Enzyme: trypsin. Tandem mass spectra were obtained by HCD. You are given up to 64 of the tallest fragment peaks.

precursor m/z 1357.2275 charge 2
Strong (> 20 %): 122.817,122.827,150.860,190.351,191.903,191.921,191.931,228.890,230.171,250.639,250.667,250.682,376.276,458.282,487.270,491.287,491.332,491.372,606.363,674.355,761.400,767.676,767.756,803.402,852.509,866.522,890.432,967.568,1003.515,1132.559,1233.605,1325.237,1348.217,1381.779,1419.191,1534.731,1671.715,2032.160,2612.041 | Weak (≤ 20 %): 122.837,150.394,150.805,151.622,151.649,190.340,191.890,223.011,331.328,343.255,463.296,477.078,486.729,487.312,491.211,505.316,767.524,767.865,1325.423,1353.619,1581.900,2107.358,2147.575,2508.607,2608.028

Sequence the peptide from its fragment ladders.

Precursor: m/z 1357.2275; charge: 2+; neutral mass: 2712.440 Da.

y-ion series, C-terminus onward, starting at 19.018 (water plus a proton):
y1 376.276: +357.258 = K(+229.16)
y2 505.316: +129.040 = E
y3 606.363: +101.047 = T
y5 866.522: +260.159 = a mass that would fit F + L/I
y6 967.568: +101.046 = T
y? 1381.779: +414.211 = an open gap
y? 1581.900: +200.121 = a mass that would fit L/I + S, or T + V
From the final y ion to the full peptide (MH+): 1131.55 = an open gap

We read the b series from the N-terminus, starting from a proton (1.007):
b1 343.255: +342.248 = L/I with the terminal +229.16
b2 458.282: +115.027 = D
b4 674.355: +216.073 = a mass that would fit D + T, or E + S
b5 803.402: +129.047 = E
b6 890.432: +87.030 = S
b7 1003.515: +113.083 = L/I
b8 1132.559: +129.044 = E
b9 1233.605: +101.046 = T
b? 1534.731: +301.126 = a mass that would fit D + W

b 1233.605 plus y 1381.779 differs from the neutral mass plus two protons by 99.07 = V
b 1534.731 plus y 1381.779 differs from the neutral mass plus two protons by 202.06 = a mass that would fit D + S
b 1534.731 plus y 967.568 differs from the neutral mass plus two protons by 212.16 = a mass that would fit L/I + V

Combined: [TMT6plex]-LD<gap 216.073>ESLETV<gap 202.06><gap 212.16>T<gap 260.159>TEK[TMT6plex]. These steps give only the mass of each gap. Leu and Ile weigh the same, so both are written L.

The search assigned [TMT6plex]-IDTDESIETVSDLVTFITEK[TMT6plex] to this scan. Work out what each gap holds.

The gap of 216.073 is TD, calculated 216.075.
The gap of 202.06 is SD, calculated 202.059.
The gap of 212.16 is LV, calculated 212.152.
The gap of 260.159 is FI, calculated 260.152.
Its calculated mass is 2712.436 Da, and the precursor gives 2712.440.

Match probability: 0.99
Peaks accounted for: 230.171: whole tag; 343.255: b(1); 376.276: y(1); 458.282: b(2); 487.312: y(2)-18; 505.316: y(2); 606.363: y(3); 674.355: b(4); 803.402: b(5); 866.522: y(5); 890.432: b(6); 967.568: y(6); 1003.515: b(7); 1132.559: b(8); 1233.605: b(9); 1348.217: precursor-18^2; 1381.779: y(10); 1534.731: b(12); 1581.900: y(12)